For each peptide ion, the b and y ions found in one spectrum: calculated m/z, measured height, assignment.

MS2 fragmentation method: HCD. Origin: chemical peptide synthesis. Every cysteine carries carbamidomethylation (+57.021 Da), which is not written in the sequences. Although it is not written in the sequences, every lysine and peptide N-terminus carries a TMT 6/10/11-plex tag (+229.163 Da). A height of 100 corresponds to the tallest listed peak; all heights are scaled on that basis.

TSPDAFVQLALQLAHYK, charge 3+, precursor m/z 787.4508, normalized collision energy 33
{331.218, 9} <b1>
{338.703, 48} <y3 2+>
{374.221, 12} <y4 2+>
{376.276, 67} <y1>
{418.250, 12} <b2>
{430.763, 14} <y5 2+>
{494.793, 11} <y6 2+>
{539.339, 85} <y2>
{551.335, 19} <y7 2+>
{630.330, 83} <b4>
{643.395, 11} <y9 2+>
{676.398, 97} <y3>
{701.367, 47} <b5>
{747.435, 100} <y4>
{848.435, 87} <b6>
{860.519, 42} <y5>
{911.507, 14} <b15 2+>
{947.504, 58} <b7>
{988.578, 26} <y6>
{1075.562, 42} <b8>
{1101.662, 29} <y7>
{1172.699, 21} <y8>
{1188.646, 18} <b9>
{1259.683, 32} <b10>
{1285.783, 9} <y9>
{1372.767, 14} <b11>
{1413.842, 9} <y10>

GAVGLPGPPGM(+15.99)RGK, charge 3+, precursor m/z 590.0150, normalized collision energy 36
{287.192, 15} <b1>
{295.203, 13} <y3 2+>
{358.229, 26} <b2>
{376.276, 8} <y1>
{433.297, 21} <y2>
{457.297, 23} <b3>
{514.319, 67} <b4>
{571.321, 10} <y9 2+>
{627.403, 100} <b5>
{656.374, 5} <y11 2+>
{705.908, 5} <y12 2+>
{724.456, 3} <b6>
{781.477, 54} <b7>
{1141.635, 5} <y9>

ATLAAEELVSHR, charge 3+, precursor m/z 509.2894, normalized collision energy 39
{156.593, 1} <y2 2+>
{175.119, 29} <y1>
{200.109, 3} <y3 2+>
{249.643, 4} <y4 2+>
{301.207, 9} <b1>
{306.185, 2} <y5 2+>
{312.178, 11} <y2>
{399.210, 59} <y3>
{402.255, 32} <b2>
{498.278, 65} <y4>
{515.339, 67} <b3>
{586.376, 100} <b4>
{611.362, 41} <y5>
{657.413, 59} <b5>
{740.405, 30} <y6>
{786.456, 34} <b6>
{869.448, 15} <y7>
{915.498, 25} <b7>
{940.485, 7} <y8>
{1028.583, 2} <b8>

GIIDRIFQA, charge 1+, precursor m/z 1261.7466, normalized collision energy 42
{218.114, 4} <y2>
{287.192, 84} <b1>
{400.276, 100} <b2>
{513.360, 35} <b3>
{628.387, 98} <b4>
{634.367, 30} <y5>
{784.488, 12} <b5>
{1044.640, 6} <b7>